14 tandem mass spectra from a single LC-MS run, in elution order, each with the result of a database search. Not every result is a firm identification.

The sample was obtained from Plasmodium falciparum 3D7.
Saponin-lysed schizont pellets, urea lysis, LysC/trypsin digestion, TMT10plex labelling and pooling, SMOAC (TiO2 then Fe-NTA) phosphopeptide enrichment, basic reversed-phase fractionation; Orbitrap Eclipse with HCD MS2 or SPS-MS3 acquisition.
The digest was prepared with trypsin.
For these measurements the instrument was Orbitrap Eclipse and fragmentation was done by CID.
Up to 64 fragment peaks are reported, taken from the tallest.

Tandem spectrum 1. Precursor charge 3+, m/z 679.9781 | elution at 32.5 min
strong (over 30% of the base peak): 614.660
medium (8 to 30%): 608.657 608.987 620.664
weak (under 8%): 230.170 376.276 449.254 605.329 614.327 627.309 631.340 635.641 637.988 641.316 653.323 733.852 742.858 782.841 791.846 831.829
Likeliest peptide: (+229.16)-S(+79.97)NSRYGS(+79.97)YSRDK(+229.16) - 0.15 / (+229.16)-SNS(+79.97)RYGS(+79.97)YSRDK(+229.16) - 0.15 / (+229.16)-S(+79.97)NS(+79.97)RYGSYSRDK(+229.16) - 0.05
Peak assignments under the best match: [(376.276, "y1 +K(+229.16)"), (449.254, "y5++"), (831.829, "b11++"), (782.841, "b11-H3PO4++"), (230.170, "whole tag")]

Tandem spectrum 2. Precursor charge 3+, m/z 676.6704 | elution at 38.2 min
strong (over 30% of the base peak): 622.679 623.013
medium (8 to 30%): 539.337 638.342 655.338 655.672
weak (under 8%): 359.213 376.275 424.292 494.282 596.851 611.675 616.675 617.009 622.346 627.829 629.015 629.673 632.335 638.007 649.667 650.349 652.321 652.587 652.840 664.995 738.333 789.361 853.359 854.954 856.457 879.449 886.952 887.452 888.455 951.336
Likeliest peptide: (+229.16)-EYM(+15.99)S(+79.97)DTENK(+229.16)K(+229.16) - 0.90
Molecular formula: C75[13C]12H142N16[15N]3O31PS
Theoretical neutral mass: 2026.9891 Da
Peak assignments: [(376.275, "y1 +K(+229.16)"), (424.292, "y3++ +NK(+229.16)"), (539.337, "y5++ +TE"), (596.851, "y6++ +D"), (359.213, "b1 +(+229.16)-E"), (951.336, "b5"), (738.333, "b4-H3PO4"), (853.359, "b5-H3PO4"), (494.282, "a2"), (655.338, "precursor-CH4SO+++"), (655.672, "precursor-CH4SO+++ iso1")]

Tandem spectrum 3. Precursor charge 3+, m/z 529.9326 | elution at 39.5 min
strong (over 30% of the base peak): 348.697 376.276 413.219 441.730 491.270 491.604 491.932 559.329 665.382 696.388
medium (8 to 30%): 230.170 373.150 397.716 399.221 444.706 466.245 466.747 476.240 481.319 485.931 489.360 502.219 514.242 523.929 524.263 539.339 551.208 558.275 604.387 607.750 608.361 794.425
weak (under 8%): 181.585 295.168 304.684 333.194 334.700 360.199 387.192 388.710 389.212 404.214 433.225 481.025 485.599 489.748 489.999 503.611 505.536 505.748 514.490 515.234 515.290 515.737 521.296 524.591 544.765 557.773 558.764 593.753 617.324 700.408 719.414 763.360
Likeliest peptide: (+229.16)-TIDHEGS(+79.97)YK(+229.16) - 0.99
Molecular formula: C61[13C]8H109N14[15N]2O24P
Theoretical neutral mass: 1586.7747 Da
Peak assignments: [(376.276, "y1 +K(+229.16)"), (539.339, "y2 +Y"), (763.360, "y4 +GS(+79.97)"), (515.234, "y6++ +HE"), (559.329, "b3 +(+229.16)-TID"), (696.388, "b4 +H"), (348.697, "b4++"), (413.219, "b5++ +E"), (441.730, "b6++ +G"), (608.361, "y3-H3PO4"), (304.684, "y3-H3PO4++"), (665.382, "y4-H3PO4"), (333.194, "y4-H3PO4++"), (794.425, "y5-H3PO4"), (397.716, "y5-H3PO4++"), (466.245, "y6-H3PO4++"), (404.214, "b5-H2O++"), (476.240, "b7-H3PO4++"), (557.773, "b8-H3PO4++"), (523.929, "precursor-H2O+++"), (230.170, "whole tag"), (466.747, "y6-H3PO4++ iso1"), (515.737, "y6++ iso1"), (558.275, "b8-H3PO4++ iso1")]

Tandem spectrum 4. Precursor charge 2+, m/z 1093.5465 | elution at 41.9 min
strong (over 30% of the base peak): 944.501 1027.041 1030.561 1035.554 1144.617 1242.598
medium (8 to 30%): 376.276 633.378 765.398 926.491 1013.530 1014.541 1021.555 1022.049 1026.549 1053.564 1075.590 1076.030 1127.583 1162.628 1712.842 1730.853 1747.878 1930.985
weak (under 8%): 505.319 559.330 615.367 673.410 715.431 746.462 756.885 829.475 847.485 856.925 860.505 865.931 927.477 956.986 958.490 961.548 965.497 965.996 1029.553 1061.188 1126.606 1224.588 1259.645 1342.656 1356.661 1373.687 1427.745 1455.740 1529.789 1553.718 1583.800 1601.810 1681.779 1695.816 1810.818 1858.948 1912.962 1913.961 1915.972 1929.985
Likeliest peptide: (+229.16)-SLERNDS(+79.97)NTNIQEK(+229.16) - 0.98
Molecular formula: C81[13C]8H151N24[15N]2O35P
Theoretical neutral mass: 2185.0782 Da
Peak assignments: [(376.276, "y1 +K(+229.16)"), (505.319, "y2 +E"), (633.378, "y3 +Q"), (746.462, "y4 +I"), (860.505, "y5 +N"), (961.548, "y6 +T"), (1075.590, "y7 +N"), (1242.598, "y8 +S(+79.97)"), (559.330, "b3 +(+229.16)-SLE"), (715.431, "b4 +R"), (829.475, "b5 +N"), (944.501, "b6 +D"), (1553.718, "b11"), (1681.779, "b12 +Q"), (1810.818, "b13 +E"), (615.367, "y3-H2O"), (1144.617, "y8-H3PO4"), (1224.588, "y8-H2O"), (1259.645, "y9-H3PO4"), (1373.687, "y10-H3PO4"), (1529.789, "y11-H3PO4"), (765.398, "y11-H3PO4++"), (926.491, "b6-H2O"), (927.477, "b6-NH3"), (1013.530, "b7-H3PO4"), (1342.656, "b10-H3PO4"), (1455.740, "b11-H3PO4"), (1583.800, "b12-H3PO4"), (1712.842, "b13-H3PO4"), (856.925, "b13-H3PO4++"), (1014.541, "b7-H3PO4 iso1")]

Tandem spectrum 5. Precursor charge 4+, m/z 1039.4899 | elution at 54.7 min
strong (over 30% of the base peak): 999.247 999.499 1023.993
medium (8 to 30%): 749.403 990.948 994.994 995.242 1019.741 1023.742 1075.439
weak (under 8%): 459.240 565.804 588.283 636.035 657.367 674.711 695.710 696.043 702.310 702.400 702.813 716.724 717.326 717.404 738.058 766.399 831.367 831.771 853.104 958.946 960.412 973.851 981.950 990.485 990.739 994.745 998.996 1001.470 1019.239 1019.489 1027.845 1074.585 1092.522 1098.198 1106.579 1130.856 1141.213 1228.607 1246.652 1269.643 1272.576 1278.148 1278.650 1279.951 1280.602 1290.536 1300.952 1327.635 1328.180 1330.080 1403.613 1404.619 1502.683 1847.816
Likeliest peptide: (+229.16)-NDEENEDSQLVTNEGS(+79.97)DK(+229.16)DASTK(+229.16)DENM(+15.99)K(+229.16) - 0.60 / (+229.16)-NDEENEDSQLVT(+79.97)NEGSDK(+229.16)DASTK(+229.16)DENM(+15.99)K(+229.16) - 0.25
Peak assignments under the best match: [(766.399, "y4"), (749.403, "y9++"), (657.367, "y11+++ +K(+229.16)D"), (695.710, "y12+++ +D"), (459.240, "b2 +(+229.16)-ND"), (588.283, "b3 +E"), (717.326, "b4 +E"), (831.367, "b5 +N"), (960.412, "b6 +E"), (1075.439, "b7 +D"), (1290.536, "b9 +SQ"), (1403.613, "b10 +L"), (1502.683, "b11 +V"), (702.400, "y4-CH4SO"), (717.404, "y9-CH4SO++"), (1278.148, "y17-H3PO4++"), (696.043, "y12+++ iso1"), (1278.650, "y17-H3PO4++ iso1"), (1404.619, "b10 iso1")]

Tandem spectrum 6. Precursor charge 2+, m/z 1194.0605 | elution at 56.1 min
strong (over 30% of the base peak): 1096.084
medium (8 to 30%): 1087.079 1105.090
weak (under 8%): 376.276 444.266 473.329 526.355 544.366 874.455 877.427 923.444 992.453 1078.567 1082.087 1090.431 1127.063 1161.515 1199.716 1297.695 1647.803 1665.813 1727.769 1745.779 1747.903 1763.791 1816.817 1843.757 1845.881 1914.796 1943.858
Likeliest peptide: (+229.16)-VDS(+79.97)NYSDK(+229.16)NS(+79.97)DAPK(+229.16) - 0.55 / (+229.16)-VDSNYS(+79.97)DK(+229.16)NS(+79.97)DAPK(+229.16) - 0.35
Peak assignments under the best match: [(376.276, "y1 +K(+229.16)"), (473.329, "y2 +P"), (544.366, "y3 +A"), (1297.695, "y7"), (1943.858, "y12"), (444.266, "b2 +(+229.16)-VD"), (1090.431, "b7"), (1843.757, "b11"), (1914.796, "b12 +A"), (526.355, "y3-H2O"), (1199.716, "y7-H3PO4"), (1845.881, "y12-H3PO4"), (923.444, "y12-H3PO4++"), (877.427, "b6-H3PO4"), (992.453, "b7-H3PO4"), (1745.779, "b11-H3PO4"), (1816.817, "b12-H3PO4")]

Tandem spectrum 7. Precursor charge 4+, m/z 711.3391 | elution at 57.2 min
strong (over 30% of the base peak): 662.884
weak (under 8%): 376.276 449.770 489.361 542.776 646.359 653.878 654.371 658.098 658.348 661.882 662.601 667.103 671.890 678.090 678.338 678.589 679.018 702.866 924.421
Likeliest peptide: (+229.16)-S(+79.97)NSEK(+229.16)SSQEFS(+79.97)DASNHIK(+229.16) - 0.10 / (+229.16)-SNS(+79.97)EK(+229.16)SSQEFS(+79.97)DASNHIK(+229.16) - 0.10 / (+229.16)-SNS(+79.97)EK(+229.16)SS(+79.97)QEFSDASNHIK(+229.16) - 0.05 / (+229.16)-S(+79.97)NSEK(+229.16)SS(+79.97)QEFSDASNHIK(+229.16) - 0.05
Peak assignments under the best match: [(376.276, "y1 +K(+229.16)"), (489.361, "y2 +I"), (449.770, "y6++"), (542.776, "b5++")]

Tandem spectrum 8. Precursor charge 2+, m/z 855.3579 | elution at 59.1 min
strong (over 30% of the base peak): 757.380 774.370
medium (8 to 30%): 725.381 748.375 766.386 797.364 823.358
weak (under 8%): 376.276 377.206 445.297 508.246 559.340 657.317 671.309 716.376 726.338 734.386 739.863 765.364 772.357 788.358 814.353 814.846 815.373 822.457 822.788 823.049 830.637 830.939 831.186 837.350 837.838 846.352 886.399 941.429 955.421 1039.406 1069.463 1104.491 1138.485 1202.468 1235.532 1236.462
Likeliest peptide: (+229.16)-M(+15.99)MYTNS(+79.97)NS(+79.97)K(+229.16) - 0.90
Molecular formula: C59[13C]8H112N14[15N]2O27P2S2
Theoretical neutral mass: 1708.7009 Da
Peak assignments: [(376.276, "y1 +K(+229.16)"), (657.317, "y3 +NS(+79.97)"), (1039.406, "y6 +TNS(+79.97)"), (1202.468, "y7 +Y"), (377.206, "b1 +(+229.16)-M(+15.99)"), (508.246, "b2 +M"), (671.309, "b3 +Y"), (772.357, "b4 +T"), (886.399, "b5 +N"), (445.297, "y2-H3PO4"), (559.340, "y3-H3PO4"), (726.338, "y4-H3PO4"), (941.429, "y6-H3PO4"), (1104.491, "y7-H3PO4"), (1235.532, "y8-H3PO4"), (955.421, "b6-H3PO4"), (1069.463, "b7-H3PO4"), (1236.462, "b8-H3PO4"), (823.358, "precursor-CH4SO++"), (846.352, "precursor-H2O++")]

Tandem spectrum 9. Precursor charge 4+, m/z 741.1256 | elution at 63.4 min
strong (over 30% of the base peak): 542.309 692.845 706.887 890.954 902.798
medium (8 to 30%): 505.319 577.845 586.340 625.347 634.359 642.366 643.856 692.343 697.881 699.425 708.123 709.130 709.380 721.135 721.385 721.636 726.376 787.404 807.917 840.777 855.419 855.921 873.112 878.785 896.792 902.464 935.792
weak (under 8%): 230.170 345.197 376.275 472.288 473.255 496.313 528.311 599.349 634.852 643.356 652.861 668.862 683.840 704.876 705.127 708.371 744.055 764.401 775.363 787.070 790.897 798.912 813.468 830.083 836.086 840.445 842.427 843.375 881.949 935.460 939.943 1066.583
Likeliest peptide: (+229.16)-DGAIINNRPS(+79.97)SDEEYK(+229.16)EEK(+229.16) - 0.90 / (+229.16)-DGAIINNRPSS(+79.97)DEEYK(+229.16)EEK(+229.16) - 0.05
Molecular formula: C115[13C]12H205N29[15N]3O46P
Theoretical neutral mass: 2960.4737 Da
Peak assignments under the best match: [(376.275, "y1 +K(+229.16)"), (505.319, "y2 +E"), (634.359, "y3 +E"), (496.313, "y4++ +K(+229.16)"), (577.845, "y5++ +Y"), (642.366, "y6++ +E"), (706.887, "y7++ +E"), (764.401, "y8++ +D"), (807.917, "y9++ +S"), (939.943, "y11++ +PS(+79.97)"), (345.197, "b1 +(+229.16)-D"), (473.255, "b3 +GA"), (586.340, "b4 +I"), (699.425, "b5 +I"), (813.468, "b6 +N"), (542.309, "b8++ +NR"), (775.363, "b12++"), (697.881, "y7-H2O++"), (798.912, "y9-H2O++"), (842.427, "y10-H3PO4++"), (890.954, "y11-H3PO4++"), (1066.583, "b8-NH3"), (625.347, "b10-H3PO4++"), (668.862, "b11-H3PO4++"), (726.376, "b12-H3PO4++"), (790.897, "b13-H3PO4++"), (855.419, "b14-H3PO4++"), (230.170, "whole tag"), (855.921, "b14-H3PO4++ iso1")]

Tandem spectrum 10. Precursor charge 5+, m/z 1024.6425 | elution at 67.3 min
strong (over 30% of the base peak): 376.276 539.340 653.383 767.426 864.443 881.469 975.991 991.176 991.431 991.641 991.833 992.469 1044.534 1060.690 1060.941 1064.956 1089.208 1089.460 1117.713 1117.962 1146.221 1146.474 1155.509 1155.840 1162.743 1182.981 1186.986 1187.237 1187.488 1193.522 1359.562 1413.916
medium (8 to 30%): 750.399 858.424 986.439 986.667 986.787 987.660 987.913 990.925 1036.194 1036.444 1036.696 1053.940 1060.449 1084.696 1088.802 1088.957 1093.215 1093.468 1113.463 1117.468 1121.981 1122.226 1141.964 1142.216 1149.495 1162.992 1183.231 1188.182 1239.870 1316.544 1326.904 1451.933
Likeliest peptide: (+229.16)-QYHINDDTLRNDSNNSNYDHNNTC(+57.02)ESINSS(+79.97)NEYNNNYK(+229.16) - 0.10 / (+229.16)-QYHINDDTLRNDSNNSNYDHNNTC(+57.02)ESINS(+79.97)SNEYNNNYK(+229.16) - 0.10 / (+229.16)-QYHINDDTLRNDSNNS(+79.97)NYDHNNTC(+57.02)ESINSSNEYNNNYK(+229.16) - 0.10 / (+229.16)-QYHINDDTLRNDSNNSNYDHNNTC(+57.02)ES(+79.97)INSSNEYNNNYK(+229.16) - 0.10
Peak assignments under the best match: [(376.276, "y1 +K(+229.16)"), (539.340, "y2 +Y"), (653.383, "y3 +N"), (767.426, "y4 +N"), (881.469, "y5 +N"), (1044.534, "y6 +Y"), (1088.802, "b25+++"), (1155.509, "b27+++ +SI"), (1193.522, "b28+++ +N"), (750.399, "y4-NH3"), (864.443, "y5-NH3"), (1155.840, "b27+++ iso1")]

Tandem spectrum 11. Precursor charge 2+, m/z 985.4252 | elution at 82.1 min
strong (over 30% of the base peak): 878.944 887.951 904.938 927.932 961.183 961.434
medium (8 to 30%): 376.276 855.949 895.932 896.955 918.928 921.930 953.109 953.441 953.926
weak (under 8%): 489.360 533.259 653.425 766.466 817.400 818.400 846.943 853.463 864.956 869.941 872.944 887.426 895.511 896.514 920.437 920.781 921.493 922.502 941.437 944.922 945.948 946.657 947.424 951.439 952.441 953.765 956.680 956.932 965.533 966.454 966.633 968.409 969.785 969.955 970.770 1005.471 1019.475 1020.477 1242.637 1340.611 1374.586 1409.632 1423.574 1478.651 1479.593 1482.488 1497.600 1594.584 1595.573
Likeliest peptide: (+229.16)-M(+15.99)S(+79.97)SYNS(+79.97)ENYIK(+229.16) - 0.40 / (+229.16)-M(+15.99)SS(+79.97)YNS(+79.97)ENYIK(+229.16) - 0.35
Peak assignments under the best match: [(376.276, "y1 +K(+229.16)"), (489.360, "y2 +I"), (766.466, "y4 +NY"), (895.511, "y5 +E"), (1594.584, "b10"), (1409.632, "y9-NH3"), (533.259, "b3-H3PO4"), (896.514, "y5 iso1")]

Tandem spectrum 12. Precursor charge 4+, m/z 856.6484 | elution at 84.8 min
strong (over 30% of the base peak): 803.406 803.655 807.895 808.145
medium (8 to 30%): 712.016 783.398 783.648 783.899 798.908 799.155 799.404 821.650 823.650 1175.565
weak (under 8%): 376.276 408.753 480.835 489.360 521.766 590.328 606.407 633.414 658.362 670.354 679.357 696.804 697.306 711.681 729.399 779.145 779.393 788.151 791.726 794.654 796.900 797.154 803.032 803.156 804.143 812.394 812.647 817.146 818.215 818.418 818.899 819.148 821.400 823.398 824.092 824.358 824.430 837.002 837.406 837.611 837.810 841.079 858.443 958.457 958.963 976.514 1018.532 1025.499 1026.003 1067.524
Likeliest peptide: (+229.16)-ELADAETTDTS(+79.97)DS(+79.97)EDEDHIINK(+229.16)K(+229.16) - 0.65 / (+229.16)-ELADAETTDT(+79.97)S(+79.97)DSEDEDHIINK(+229.16)K(+229.16) - 0.05
Peak assignments under the best match: [(376.276, "y1 +K(+229.16)"), (480.835, "y4++ +INK(+229.16)"), (658.362, "b4"), (729.399, "b5 +A"), (858.443, "b6 +E"), (1175.565, "b9 +TTD"), (1025.499, "y13-H3PO4++"), (1026.003, "y13-H3PO4++ iso1")]

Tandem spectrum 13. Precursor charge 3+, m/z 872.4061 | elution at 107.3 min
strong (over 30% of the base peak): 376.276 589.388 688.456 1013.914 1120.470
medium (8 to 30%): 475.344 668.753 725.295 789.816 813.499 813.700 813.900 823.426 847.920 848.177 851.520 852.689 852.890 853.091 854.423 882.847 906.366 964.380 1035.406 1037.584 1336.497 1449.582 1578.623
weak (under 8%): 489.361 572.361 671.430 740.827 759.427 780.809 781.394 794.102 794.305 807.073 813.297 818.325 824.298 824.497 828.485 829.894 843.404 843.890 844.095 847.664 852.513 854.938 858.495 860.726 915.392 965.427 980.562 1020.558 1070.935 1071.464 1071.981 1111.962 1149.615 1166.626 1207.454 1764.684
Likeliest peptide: (+229.16)-NMSTY(+79.97)EGDELEGEYVNVK(+229.16) - 0.90
Molecular formula: C104[13C]8H174N23[15N]2O42PS
Theoretical neutral mass: 2614.1916 Da
Peak assignments: [(376.276, "y1 +K(+229.16)"), (475.344, "y2 +V"), (589.388, "y3 +N"), (688.456, "y4 +V"), (851.520, "y5 +Y"), (980.562, "y6 +E"), (1037.584, "y7 +G"), (1166.626, "y8 +E"), (906.366, "b5"), (1035.406, "b6 +E"), (1207.454, "b8 +GD"), (1336.497, "b9 +E"), (1449.582, "b10 +L"), (1578.623, "b11 +E"), (1764.684, "b13 +GE"), (572.361, "y3-NH3"), (671.430, "y4-NH3"), (1020.558, "y7-NH3")]

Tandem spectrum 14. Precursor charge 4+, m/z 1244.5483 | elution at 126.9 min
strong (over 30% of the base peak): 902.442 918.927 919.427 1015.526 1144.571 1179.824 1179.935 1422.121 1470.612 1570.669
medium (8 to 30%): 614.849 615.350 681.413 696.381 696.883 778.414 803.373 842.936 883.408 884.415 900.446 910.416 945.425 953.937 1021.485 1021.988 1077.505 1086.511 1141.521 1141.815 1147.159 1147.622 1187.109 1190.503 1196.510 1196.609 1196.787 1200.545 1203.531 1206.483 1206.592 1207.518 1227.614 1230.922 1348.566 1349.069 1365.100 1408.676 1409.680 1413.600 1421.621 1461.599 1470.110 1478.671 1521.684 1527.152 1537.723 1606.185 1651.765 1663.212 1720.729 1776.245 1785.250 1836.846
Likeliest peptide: (+229.16)-NDTENVIETYENNASLNESNDEENEDEY(+79.97)YYDRIGTFK(+229.16) - 0.45 / (+229.16)-NDTENVIETYENNASLNES(+79.97)NDEENEDEYYYDRIGTFK(+229.16) - 0.35 / (+229.16)-NDTENVIETYENNASLNESNDEENEDEYY(+79.97)YDRIGTFK(+229.16) - 0.05
Peak assignments under the best match: [(681.413, "y4"), (614.849, "y8++"), (696.381, "y9++ +Y"), (1348.566, "y19++"), (1470.110, "y21++ +NE"), (803.373, "b5"), (902.442, "b6 +V"), (1015.526, "b7 +I"), (1144.571, "b8 +E"), (1408.676, "b10 +TY"), (1537.723, "b11 +E"), (1651.765, "b12 +N"), (1836.846, "b14 +NA"), (1461.599, "y21-NH3++"), (1227.614, "b9-H2O"), (615.350, "y8++ iso1"), (696.883, "y9++ iso1"), (1349.069, "y19++ iso1"), (1409.680, "b10 iso1")]